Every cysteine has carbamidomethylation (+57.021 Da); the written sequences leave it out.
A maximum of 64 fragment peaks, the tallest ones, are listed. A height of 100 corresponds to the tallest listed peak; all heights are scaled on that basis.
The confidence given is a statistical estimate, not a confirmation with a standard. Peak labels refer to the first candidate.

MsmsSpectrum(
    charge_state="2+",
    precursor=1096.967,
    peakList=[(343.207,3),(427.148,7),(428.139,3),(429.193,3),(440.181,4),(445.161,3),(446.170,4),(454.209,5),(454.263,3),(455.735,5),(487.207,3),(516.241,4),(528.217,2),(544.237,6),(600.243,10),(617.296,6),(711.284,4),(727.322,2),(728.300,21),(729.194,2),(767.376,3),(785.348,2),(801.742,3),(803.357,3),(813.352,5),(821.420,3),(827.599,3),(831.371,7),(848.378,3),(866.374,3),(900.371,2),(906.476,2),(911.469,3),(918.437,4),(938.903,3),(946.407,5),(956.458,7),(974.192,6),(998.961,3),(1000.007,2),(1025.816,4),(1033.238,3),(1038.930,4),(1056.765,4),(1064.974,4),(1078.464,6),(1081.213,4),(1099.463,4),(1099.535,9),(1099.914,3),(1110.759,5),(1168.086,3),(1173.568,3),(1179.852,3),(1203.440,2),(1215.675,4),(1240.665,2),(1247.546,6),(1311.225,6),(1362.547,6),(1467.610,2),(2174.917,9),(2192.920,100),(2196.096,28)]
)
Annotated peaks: b5-NH3 (428.14), b5 (445.16), a6 (516.24), b6 (544.24), y4 (600.24), y5-NH3 (711.28), y5 (728.30), b8-H2O (813.35), b8 (831.37), y13-NH3^2 (866.37), y15^2 (938.90), b9 (946.41), y9 (1247.55), y10 (1362.55), parent (2192.92)
Suggested sequence: NSDGAVTWDEYNIQM[+15.9949]YDR
Confidence: 90%
Other candidates: none close
Calculated mass: 2191.9117 Da
Bonds covered: 7 of 17
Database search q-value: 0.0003
Neutral mass: 2191.919 Da

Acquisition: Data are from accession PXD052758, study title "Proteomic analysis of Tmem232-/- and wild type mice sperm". Sampled organism(s): Mus musculus. Recorded for this sample: material: sperm from caudal epididymis; time: 8 weeks old; multiplexed genotypes: Tmem232 knockout and wild type. Protein digestion was performed with trypsin. These spectra were measured on timsTOF Pro. Fragments with a clear isotope pattern were recalculated as singly charged ions.